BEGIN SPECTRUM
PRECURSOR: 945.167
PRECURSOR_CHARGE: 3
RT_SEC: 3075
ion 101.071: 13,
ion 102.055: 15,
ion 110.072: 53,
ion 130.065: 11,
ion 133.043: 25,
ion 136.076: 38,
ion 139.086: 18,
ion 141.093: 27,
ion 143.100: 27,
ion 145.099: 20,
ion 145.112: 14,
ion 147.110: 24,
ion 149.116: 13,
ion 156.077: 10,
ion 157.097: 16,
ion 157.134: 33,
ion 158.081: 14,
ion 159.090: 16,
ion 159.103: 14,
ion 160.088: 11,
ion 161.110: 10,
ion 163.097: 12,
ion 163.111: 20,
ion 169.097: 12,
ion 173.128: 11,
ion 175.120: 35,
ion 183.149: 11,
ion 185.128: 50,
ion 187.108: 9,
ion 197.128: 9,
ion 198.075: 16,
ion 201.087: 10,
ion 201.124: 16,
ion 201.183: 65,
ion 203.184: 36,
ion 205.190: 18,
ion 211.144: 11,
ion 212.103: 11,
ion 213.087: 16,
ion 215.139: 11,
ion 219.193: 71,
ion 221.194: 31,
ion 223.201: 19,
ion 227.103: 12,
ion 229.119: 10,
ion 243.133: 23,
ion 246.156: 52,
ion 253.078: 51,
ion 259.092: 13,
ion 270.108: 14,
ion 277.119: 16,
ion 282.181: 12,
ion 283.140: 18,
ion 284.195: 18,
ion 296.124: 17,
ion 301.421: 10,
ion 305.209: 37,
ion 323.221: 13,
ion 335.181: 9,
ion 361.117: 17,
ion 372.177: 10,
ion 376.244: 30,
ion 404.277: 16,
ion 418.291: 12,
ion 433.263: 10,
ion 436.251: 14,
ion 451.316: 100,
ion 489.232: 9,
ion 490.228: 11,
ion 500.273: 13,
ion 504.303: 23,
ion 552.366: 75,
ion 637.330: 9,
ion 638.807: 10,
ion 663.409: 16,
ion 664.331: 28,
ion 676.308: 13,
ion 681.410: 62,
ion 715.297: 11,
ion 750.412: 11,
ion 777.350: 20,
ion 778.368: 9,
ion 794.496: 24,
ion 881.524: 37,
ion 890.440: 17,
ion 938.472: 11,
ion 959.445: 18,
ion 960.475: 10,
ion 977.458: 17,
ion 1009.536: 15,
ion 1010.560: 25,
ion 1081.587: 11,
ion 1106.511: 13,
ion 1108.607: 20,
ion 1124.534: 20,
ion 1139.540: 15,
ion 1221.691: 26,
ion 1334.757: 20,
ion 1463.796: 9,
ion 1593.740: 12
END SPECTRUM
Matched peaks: {"y1": 451.316, "y2": 552.366, "y3": 681.410, "immonium H": 110.072, "b2": 185.128, "y5": 881.524, "a2": 157.134, "b12": 1221.691, "y6": 1010.560, "immonium C(cam)": 133.043, "y4": 794.496, "b13": 1334.757, "b11": 1108.607, "b3": 284.195, "internal-EC[Carbamidomethyl]A": 361.117, "y3-H2O": 663.409, "b10": 1009.536, "immonium E": 102.055, "y7": 1081.587, "internal-IEE": 372.177, "b14": 1463.796}
Match: ALVSTIETGHVIIEEC[Carbamidomethyl]AESLETK[iTRAQ8plex]
How sure: very strong, 99%
Formula: C115[13C]7H205N30[15N]O43S
Calculated mass: 2832.4733 Da
Explained intensity: 32%
Bonds covered: 14 of 22
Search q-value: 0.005
Protein: Talin-1 (C7M84_017128, A0A423SL60)
Order taken from the database: A1-L2, S4-H10, E15-C16

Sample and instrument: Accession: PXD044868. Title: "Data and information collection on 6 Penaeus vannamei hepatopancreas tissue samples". The sample under study is from Penaeus vannamei. Sample details: material: hepatopancreas; treatment: white spot syndrome virus infection; time: 12 h post infection. Proteins were digested with trypsin. The spectra were recorded on Q Exactive HF.